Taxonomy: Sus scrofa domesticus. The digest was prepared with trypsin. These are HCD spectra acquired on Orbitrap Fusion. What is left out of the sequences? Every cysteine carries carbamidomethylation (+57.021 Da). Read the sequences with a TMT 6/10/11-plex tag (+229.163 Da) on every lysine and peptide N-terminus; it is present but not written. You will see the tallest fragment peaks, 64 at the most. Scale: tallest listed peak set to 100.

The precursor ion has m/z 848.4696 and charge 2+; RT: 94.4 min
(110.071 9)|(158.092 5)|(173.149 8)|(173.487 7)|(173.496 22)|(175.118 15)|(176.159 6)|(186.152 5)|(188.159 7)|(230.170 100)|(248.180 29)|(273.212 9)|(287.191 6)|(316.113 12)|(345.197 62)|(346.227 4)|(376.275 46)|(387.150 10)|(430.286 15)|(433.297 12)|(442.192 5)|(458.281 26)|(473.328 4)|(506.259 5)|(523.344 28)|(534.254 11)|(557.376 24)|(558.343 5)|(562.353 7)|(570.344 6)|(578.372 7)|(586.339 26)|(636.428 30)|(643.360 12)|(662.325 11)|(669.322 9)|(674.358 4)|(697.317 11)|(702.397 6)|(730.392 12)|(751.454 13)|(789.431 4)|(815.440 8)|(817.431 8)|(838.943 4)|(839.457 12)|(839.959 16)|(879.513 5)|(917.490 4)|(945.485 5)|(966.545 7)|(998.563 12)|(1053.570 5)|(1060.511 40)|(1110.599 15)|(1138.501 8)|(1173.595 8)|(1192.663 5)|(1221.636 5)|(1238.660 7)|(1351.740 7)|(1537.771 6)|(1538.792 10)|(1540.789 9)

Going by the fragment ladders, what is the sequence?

The precursor at m/z 848.4696, charge 2+, has a neutral mass of 1694.925 Da.

Beginning at water plus a proton (19.018), read the y ions from the C-terminus:
y1 376.275: +357.257 = K(+229.16)
y2 523.344: +147.069 = F
y3 636.428: +113.084 = L/I
y4 751.454: +115.026 = D
y5 879.513: +128.059 = Q
y6 966.545: +87.032 = S
y7 1053.570: +87.025 = S
y8 1110.599: +57.029 = G
y9 1238.660: +128.061 = Q
y10 1351.740: +113.080 = L/I
Last y ion to whole peptide (MH+): 344.19 = D with the terminal +229.16

b ladder, starting at 1.007 for a proton, read from the N-terminus:
b1 345.197: +344.190 = D with the terminal +229.16
b2 458.281: +113.084 = L/I
b3 586.339: +128.058 = Q
b4 643.360: +57.021 = G
b5 730.392: +87.032 = S
b6 817.431: +87.039 = S
b7 945.485: +128.054 = Q
b8 1060.511: +115.026 = D
b9 1173.595: +113.084 = L/I
What remains between the final b ion and the whole peptide (MH+, less water)? 504.33 = a gap, perhaps F + K(+229.16)

Peptide match DIQGSSQDIFK; calc. mass 1694.924 Da. These steps cannot tell L from I.

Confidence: secure
Peaks accounted for:
230.170: cleaved tag
345.197: b1
376.275: y1
1060.511: b8
636.428: y3
523.344: y2
586.339: b3
458.281: b2
839.959: precursor-NH3^2
430.286: a2
1110.599: y8
751.454: y4
839.457: precursor-H2O^2
730.392: b5
643.360: b4
1173.595: b9
817.431: b6
1351.740: y10
966.545: y6
1238.660: y9
702.397: a5
558.343: a3
1053.570: y7
1221.636: y9-NH3
945.485: b7
879.513: y5
917.490: a7
789.431: a6
Likely also present: GSCYPATGDLLVGR/2 at m/z 847.94, with y1 175.118, b3 534.254, y5 557.376, b4 697.317, y10 998.563, b9 1138.501